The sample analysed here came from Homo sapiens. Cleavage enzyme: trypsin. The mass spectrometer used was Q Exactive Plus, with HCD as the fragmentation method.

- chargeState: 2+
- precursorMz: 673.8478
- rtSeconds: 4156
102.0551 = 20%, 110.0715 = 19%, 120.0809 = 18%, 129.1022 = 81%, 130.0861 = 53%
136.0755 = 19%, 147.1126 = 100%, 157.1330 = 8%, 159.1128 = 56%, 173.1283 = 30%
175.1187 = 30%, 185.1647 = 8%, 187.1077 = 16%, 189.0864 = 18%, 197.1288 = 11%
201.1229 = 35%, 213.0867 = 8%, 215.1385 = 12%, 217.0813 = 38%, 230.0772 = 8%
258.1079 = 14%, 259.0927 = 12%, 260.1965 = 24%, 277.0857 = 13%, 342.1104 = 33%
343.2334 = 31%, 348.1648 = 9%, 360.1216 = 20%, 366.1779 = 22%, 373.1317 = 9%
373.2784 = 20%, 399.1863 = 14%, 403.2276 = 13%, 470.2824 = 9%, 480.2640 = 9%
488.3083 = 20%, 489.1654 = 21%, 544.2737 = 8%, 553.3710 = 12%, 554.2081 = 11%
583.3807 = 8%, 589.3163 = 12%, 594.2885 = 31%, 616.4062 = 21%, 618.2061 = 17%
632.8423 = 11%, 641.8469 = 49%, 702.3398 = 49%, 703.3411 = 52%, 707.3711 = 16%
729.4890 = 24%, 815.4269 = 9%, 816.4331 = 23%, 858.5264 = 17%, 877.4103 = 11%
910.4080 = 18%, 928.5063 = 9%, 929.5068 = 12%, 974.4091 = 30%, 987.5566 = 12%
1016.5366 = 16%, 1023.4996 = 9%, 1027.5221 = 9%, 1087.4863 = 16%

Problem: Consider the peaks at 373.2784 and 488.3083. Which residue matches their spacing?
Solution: Gap 115.0299: aspartate (D), residue mass 115.0269.

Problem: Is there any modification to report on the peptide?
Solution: Yes, the following: cyclisation to pyroglutamate on the N-terminus and oxidation on M3.

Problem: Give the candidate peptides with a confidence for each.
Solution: (pyro)-QTM(ox)EELKDLLK
Reliability: very strong, 99%
Next best: n/a

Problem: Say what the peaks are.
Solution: 147.1126 = y1+, 129.1022 = y1-H2O+, 130.0861 = y1-NH3+, 641.8469 = precursor-CH4SO++, 342.1104 = b3-H2O+, 974.4091 = b8+, 260.1965 = y2+, 729.4890 = y6+, 489.1654 = b4+, 616.4062 = y5+, 102.0551 = E immonium, 373.2784 = y3+, 488.3083 = y4+, 360.1216 = b3+, 910.4080 = b8-CH4SO+, 618.2061 = b5+, 858.5264 = y7+, 1087.4863 = b9+, 987.5566 = y8+, 554.2081 = b5-CH4SO+, 1023.4996 = b9-CH4SO+, 213.0867 = b2+
Further peaks fit a co-eluting peptide: SEISLLPSDIDR, charge 2, m/z 672.85; its peaks: 175.1187 = y1+, 217.0813 = b2+, 403.2276 = y3+, 702.3398 = y6+, 815.4269 = y7+, 928.5063 = y8+